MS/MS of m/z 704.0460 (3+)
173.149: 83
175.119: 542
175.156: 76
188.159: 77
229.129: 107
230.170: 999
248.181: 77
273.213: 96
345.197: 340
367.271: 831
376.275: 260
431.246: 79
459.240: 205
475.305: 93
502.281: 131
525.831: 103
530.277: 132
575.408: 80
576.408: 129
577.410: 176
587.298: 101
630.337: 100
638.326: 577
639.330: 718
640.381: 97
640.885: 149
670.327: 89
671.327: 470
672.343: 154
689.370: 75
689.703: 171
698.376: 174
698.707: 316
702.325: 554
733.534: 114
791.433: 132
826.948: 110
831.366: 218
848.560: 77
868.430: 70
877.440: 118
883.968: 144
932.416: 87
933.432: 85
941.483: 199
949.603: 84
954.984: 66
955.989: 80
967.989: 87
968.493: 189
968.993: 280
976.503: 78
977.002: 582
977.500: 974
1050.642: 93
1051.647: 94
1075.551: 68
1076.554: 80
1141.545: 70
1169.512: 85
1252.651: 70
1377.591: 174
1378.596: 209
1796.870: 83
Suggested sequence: (+229.16)-DNAGDETQTTDK(+229.16)K(+229.16)
Match confidence: 99%
Other candidates: none
Modifications: a TMT 6/10/11-plex tag on the N-terminus, a TMT 6/10/11-plex tag on K12 and a TMT 6/10/11-plex tag on K13
Elemental formula: C79[13C]12H151N20[15N]3O33
Theoretical neutral mass: 2109.1158 Da
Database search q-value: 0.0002
Protein match: Podoplanin (Pdpn, Q62011)
Protein positions: 121-133
Peak labels:
376.275 y(1)
733.534 y(2)
367.271 y(2)^2
848.560 y(3)
949.603 y(4)
475.305 y(4)^2
525.831 y(5)^2
640.381 y(7)^2
345.197 b(1)
459.240 b(2)
530.277 b(3)
587.298 b(4)
702.325 b(5)
831.366 b(6)
932.416 b(7)
1377.591 b(11)
431.246 a(2)
502.281 a(3)
698.376 parent-NH3^3
230.170 intact tag
640.885 y(7)^2 M+1
698.707 parent-NH3^3 M+1
1378.596 b(11) M+1

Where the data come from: Species listed for the study: Homo sapiens and Mus musculus. Cleaved with trypsin. Frag. method: HCD.